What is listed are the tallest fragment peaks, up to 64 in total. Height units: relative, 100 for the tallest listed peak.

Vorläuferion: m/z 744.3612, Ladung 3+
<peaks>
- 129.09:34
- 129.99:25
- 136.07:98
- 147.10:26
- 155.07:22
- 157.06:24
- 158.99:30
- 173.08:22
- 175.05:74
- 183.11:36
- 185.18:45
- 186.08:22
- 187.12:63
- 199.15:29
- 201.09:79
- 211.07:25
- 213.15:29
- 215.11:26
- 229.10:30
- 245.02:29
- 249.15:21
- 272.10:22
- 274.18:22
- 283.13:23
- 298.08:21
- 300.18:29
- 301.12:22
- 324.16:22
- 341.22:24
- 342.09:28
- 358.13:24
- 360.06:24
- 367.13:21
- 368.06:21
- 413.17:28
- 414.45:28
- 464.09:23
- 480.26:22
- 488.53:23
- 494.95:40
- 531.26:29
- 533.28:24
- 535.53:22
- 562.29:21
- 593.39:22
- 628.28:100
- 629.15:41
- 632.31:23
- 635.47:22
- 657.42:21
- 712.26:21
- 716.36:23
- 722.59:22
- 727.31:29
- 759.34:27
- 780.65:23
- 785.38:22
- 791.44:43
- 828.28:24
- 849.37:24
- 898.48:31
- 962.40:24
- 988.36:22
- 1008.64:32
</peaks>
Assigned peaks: nothing assigned
Best hit: no confident match
Neutral mass: 2230.062 Da

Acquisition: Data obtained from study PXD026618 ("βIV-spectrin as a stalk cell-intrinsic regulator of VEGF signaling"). Sample origin: Mus musculus. Sample details: material: endothelial cells. Acquisition instrument: Orbitrap Fusion Lumos. The fragment scans are low resolution (about ±0.5 m/z).